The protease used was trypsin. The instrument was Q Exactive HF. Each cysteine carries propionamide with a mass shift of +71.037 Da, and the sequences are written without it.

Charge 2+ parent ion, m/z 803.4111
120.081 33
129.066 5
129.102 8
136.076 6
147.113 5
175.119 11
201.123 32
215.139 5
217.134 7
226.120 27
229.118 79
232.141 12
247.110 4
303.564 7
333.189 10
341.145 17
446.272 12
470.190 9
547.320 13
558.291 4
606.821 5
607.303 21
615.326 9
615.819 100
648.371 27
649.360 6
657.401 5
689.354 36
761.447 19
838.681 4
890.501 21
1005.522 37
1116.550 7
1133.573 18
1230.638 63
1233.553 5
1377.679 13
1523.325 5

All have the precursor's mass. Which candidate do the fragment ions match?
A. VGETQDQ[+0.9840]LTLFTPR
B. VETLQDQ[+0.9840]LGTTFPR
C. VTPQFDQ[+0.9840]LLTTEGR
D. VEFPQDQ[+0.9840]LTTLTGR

D fits best. Number of matched b and y ions: 1 for A, 4 for B, 3 for C and 14 for D.

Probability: 0.99
Ion assignments:
615.819  y11++
229.118  b2+
1230.638  y11+
1005.522  y9+
689.354  y12++
120.081  Imm-F
201.123  a2+
226.120  internal-PQ
648.371  y6+
890.501  y8+
607.303  y11-NH3++
761.447  y7+
1133.573  y10+
341.145  internal-PQD
547.320  y5+
232.141  y2+
446.272  y4+
175.119  y1+
333.189  y3+
470.190  internal-PQDQ[+0.9840]
1116.550  y10-NH3+
215.139  internal-LT
606.821  y11-H2O++
558.291  y10-H2O++